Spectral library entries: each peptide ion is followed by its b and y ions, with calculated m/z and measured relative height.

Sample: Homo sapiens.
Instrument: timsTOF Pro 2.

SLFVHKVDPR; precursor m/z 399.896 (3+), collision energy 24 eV
201.123 (23) "b2"; 272.172 (100) "y2"; 348.192 (29) "b3"; 376.214 (16) "y6^2+"; 387.199 (22) "y3"; 425.748 (29) "y7^2+";
463.758 (41) "b8^2+"; 486.267 (22) "y4"; 499.283 (16) "y8^2+"; 512.285 (8) "b9^2+"; 555.825 (24) "y9^2+"; 614.362 (21) "y5";
712.414 (9) "b6"; 751.421 (28) "y6"; 850.489 (14) "y7"

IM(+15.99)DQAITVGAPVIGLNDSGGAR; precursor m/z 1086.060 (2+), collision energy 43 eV
447.231 (62) "y5"; 504.212 (100) "b4"; 575.249 (39) "b5"; 676.301 (29) "y7"; 688.333 (61) "b6"; 789.381 (70) "b7";
789.385 (49) "y8"; 846.406 (72) "y9"; 888.450 (94) "b8"; 945.471 (11) "b9"; 959.490 (55) "y10"; 1016.508 (73) "b10";
1058.559 (11) "y11"; 1155.612 (35) "y12"; 1212.629 (46) "b12"; 1226.649 (65) "y13"; 1283.670 (86) "y14"; 1382.735 (43) "b14";
1382.739 (11) "y15"; 1483.786 (57) "y16"

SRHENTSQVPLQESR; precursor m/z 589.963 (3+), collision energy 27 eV
363.170 (10) "b6^2+"; 365.198 (20) "y6^2+"; 391.194 (5) "y3"; 406.686 (5) "b7^2+"; 414.732 (6) "y7^2+"; 470.715 (35) "b8^2+";
478.762 (7) "y8^2+"; 510.242 (7) "b4"; 519.252 (8) "y4"; 520.249 (32) "b9^2+"; 522.278 (1) "y9^2+"; 624.285 (7) "b5";
625.318 (4) "b11^2+"; 632.336 (5) "y5"; 689.347 (8) "b12^2+"; 725.333 (4) "b6"; 729.389 (100) "y6"; 753.868 (6) "b13^2+";
762.874 (2) "y13^2+"; 797.384 (6) "b14^2+"; 812.365 (3) "b7"; 828.457 (5) "y7"; 940.423 (5) "b8"; 956.516 (1) "y8";
1039.492 (8) "b9"; 1043.548 (4) "y9"

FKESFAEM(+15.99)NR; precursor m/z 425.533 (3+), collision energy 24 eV
289.162 (43) "y2"; 318.642 (44) "y5^2+"; 320.160 (75) "b5^2+"; 392.176 (71) "y6^2+"; 405.213 (31) "b3"; 436.197 (56) "y3";
492.245 (52) "b4"; 564.261 (48) "y9^2+"; 565.240 (67) "y4"; 636.277 (100) "y5"; 639.314 (57) "b5"; 710.351 (62) "b6";
783.345 (46) "y6"

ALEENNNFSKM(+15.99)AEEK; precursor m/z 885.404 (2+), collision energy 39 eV
443.214 (63) "b4"; 671.299 (47) "b6"; 751.365 (100) "y6"; 838.398 (83) "y7"; 1099.509 (42) "y9"; 1327.595 (68) "y11";
1585.680 (60) "y13"

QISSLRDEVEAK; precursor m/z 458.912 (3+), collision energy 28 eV
218.150 (5) "y2"; 329.182 (7) "b3"; 347.193 (5) "y3"; 400.717 (4) "b7^2+"; 416.214 (6) "b4"; 423.719 (6) "y7^2+";
446.261 (5) "y4"; 480.261 (14) "y8^2+"; 523.777 (14) "y9^2+"; 567.293 (100) "y10^2+"; 575.304 (4) "y5"; 614.812 (6) "b11^2+";
623.836 (11) "y11^2+"; 690.330 (4) "y6"; 800.426 (4) "b7"; 846.432 (3) "y7"; 959.516 (4) "y8"; 1028.537 (3) "b9";
1046.548 (4) "y9"

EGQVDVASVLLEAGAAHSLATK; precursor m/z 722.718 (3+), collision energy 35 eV
248.160 (10) "y2"; 315.130 (26) "b3"; 319.198 (12) "y3"; 364.208 (12) "y7^2+"; 414.198 (18) "b4"; 428.238 (11) "y9^2+";
432.282 (6) "y4"; 463.756 (21) "y10^2+"; 519.314 (9) "y5"; 528.278 (22) "y11^2+"; 529.225 (19) "b5"; 584.820 (18) "y12^2+";
628.294 (17) "b6"; 641.362 (17) "y13^2+"; 656.373 (17) "y6"; 690.896 (11) "y14^2+"; 699.331 (11) "b7"; 727.410 (8) "y7";
734.412 (24) "y15^2+"; 769.930 (42) "y16^2+"; 786.363 (14) "b8"; 798.447 (32) "y8"; 819.465 (12) "y17^2+"; 824.420 (10) "b17^2+";
855.468 (21) "y9"; 876.978 (100) "y18^2+"; 885.431 (17) "b9"; 926.505 (36) "y10"; 926.512 (53) "y19^2+"; 990.542 (12) "y20^2+";
998.515 (2) "b10"; 1010.521 (4) "b21^2+"; 1019.052 (10) "y21^2+"; 1055.548 (17) "y11"; 1111.599 (8) "b11"; 1168.632 (13) "y12";
1240.642 (10) "b12"; 1281.716 (11) "y13"; 1380.785 (5) "y14"

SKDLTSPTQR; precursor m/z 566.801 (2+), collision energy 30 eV
216.134 (68) "b2"; 331.161 (72) "b3"; 404.225 (77) "y3"; 444.245 (52) "b4"; 501.278 (67) "y4"; 545.293 (31) "b5";
588.310 (71) "y5"; 632.325 (29) "b6"; 689.358 (74) "y6"; 802.442 (69) "y7"; 917.469 (100) "y8"; 958.484 (53) "b9"

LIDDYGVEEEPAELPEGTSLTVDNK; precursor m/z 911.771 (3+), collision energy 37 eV
376.183 (37) "y3"; 457.229 (56) "b4"; 475.251 (38) "y4"; 580.793 (100) "y11^2+"; 620.293 (29) "b5"; 637.335 (58) "y12^2+";
677.314 (19) "b6"; 689.383 (24) "y6"; 701.857 (16) "y13^2+"; 776.383 (28) "b7"; 776.415 (35) "y7"; 785.902 (72) "y15^2+";
850.423 (34) "y16^2+"; 905.425 (80) "b8"; 934.484 (16) "y9"; 979.465 (42) "y18^2+"; 1034.468 (35) "b9"; 1057.510 (7) "y20^2+";
1063.527 (16) "y10"; 1160.579 (40) "y11"; 1163.510 (7) "b10"; 1254.069 (38) "y23^2+"; 1331.600 (7) "b12"; 1460.643 (13) "b13"

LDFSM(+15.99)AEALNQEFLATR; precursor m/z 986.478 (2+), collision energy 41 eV
229.118 (59) "b2"; 276.167 (33) "y2"; 347.204 (76) "y3"; 460.288 (31) "y4"; 463.219 (41) "b4"; 607.356 (100) "y5";
610.254 (23) "b5"; 681.291 (92) "b6"; 736.399 (47) "y6"; 810.334 (42) "b7"; 864.457 (67) "y7"; 881.371 (7) "b8";
978.500 (54) "y8"; 994.455 (47) "b9"; 1091.584 (44) "y9"; 1162.621 (53) "y10"; 1236.557 (16) "b11"; 1291.664 (31) "y11";
1362.701 (15) "y12"; 1365.599 (33) "b12"; 1509.737 (29) "y13"; 1512.667 (36) "b13"; 1625.752 (28) "b14"

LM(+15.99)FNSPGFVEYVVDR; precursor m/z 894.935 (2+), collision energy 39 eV
261.127 (28) "b2"; 290.146 (25) "y2"; 389.214 (33) "y3"; 488.283 (62) "y4"; 522.238 (24) "b4"; 609.270 (70) "b5";
706.323 (34) "b6"; 780.389 (24) "y6"; 879.457 (15) "y7"; 910.413 (17) "b8"; 1009.481 (27) "b9"; 1026.526 (41) "y8";
1180.600 (100) "y10"; 1267.632 (5) "y11"; 1301.587 (26) "b11"; 1400.656 (33) "b12"

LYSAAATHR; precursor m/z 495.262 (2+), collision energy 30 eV
277.155 (5) "b2"; 312.178 (5) "y2"; 364.187 (4) "b3"; 413.226 (4) "y3"; 484.263 (18) "y4"; 506.261 (4) "b5";
555.300 (21) "y5"; 626.337 (30) "y6"; 678.346 (3) "b7"; 713.369 (100) "y7"; 815.405 (2) "b8"; 876.432 (14) "y8"

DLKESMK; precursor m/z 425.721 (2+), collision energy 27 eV
278.153 (23) "y2"; 357.213 (40) "b3"; 365.185 (45) "y3"; 486.256 (17) "b4"; 494.228 (62) "y4"; 573.288 (32) "b5";
622.323 (100) "y5"; 704.328 (33) "b6"; 735.407 (24) "y6"

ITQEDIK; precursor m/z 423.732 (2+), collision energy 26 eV
215.139 (13) "b2"; 260.197 (12) "y2"; 375.224 (8) "y3"; 472.240 (16) "b4"; 504.266 (16) "y4"; 587.267 (12) "b5";
632.325 (67) "y5"; 700.351 (4) "b6"; 733.373 (100) "y6"